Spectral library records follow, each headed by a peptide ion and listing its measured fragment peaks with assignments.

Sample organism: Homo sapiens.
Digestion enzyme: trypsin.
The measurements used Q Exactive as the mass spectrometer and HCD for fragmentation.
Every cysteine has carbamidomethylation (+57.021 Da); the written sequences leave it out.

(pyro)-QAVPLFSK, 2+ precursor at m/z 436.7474
[69.855, 5]
[69.860, 6]
[69.864, 4]
[69.867, 3]
[70.066, 21] Imm-P
[72.081, 45] Imm-V
[74.061, 4]
[84.045, 2] a1
[84.081, 11] Imm-K-NH3
[86.097, 100] Imm-L/I
[98.984, 5]
[110.071, 11]
[120.081, 10] Imm-F
[129.102, 9] y1-H2O
[130.065, 2]
[130.086, 5] y1-NH3
[136.075, 9]
[143.117, 2]
[144.081, 2]
[147.112, 10] y1
[157.133, 10]
[159.091, 2]
[175.119, 12]
[183.077, 2] b2
[183.149, 9] PL-CO internal
[185.128, 2]
[199.180, 4]
[201.123, 2]
[211.144, 7] PL internal
[223.155, 4]
[234.144, 5] y2
[251.149, 6]
[288.202, 5]
[296.176, 8] y5^2
[361.195, 2]
[364.235, 2]
[381.213, 8] y3
[494.295, 5] y4
[524.258, 7]
[591.344, 5] y5
Chance of being right: 0.99

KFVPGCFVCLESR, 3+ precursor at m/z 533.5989
[115.086, 6]
[120.081, 100] Imm-F
[129.102, 38]
[130.086, 11]
[133.043, 10] Imm-C(cam)
[136.075, 49]
[143.081, 6]
[143.118, 25]
[147.112, 17]
[158.092, 6] y1-NH3
[159.092, 11]
[171.112, 11]
[173.128, 9]
[175.086, 14]
[175.119, 24] y1
[177.102, 6]
[183.113, 6]
[183.148, 7]
[187.144, 9]
[199.107, 8]
[199.180, 7]
[201.123, 15]
[214.118, 7]
[221.128, 16]
[249.123, 8]
[262.150, 10] y2
[283.143, 7]
[290.186, 12]
[306.159, 6]
[315.110, 8] PGC internal
[318.182, 9]
[356.192, 7]
[375.239, 8] b3
[427.233, 6]
[456.257, 13]
[504.278, 9] y4
[664.307, 27] y5
[733.407, 8]
[763.376, 9] y6
[836.414, 6] b7
Chance of being right: 0.99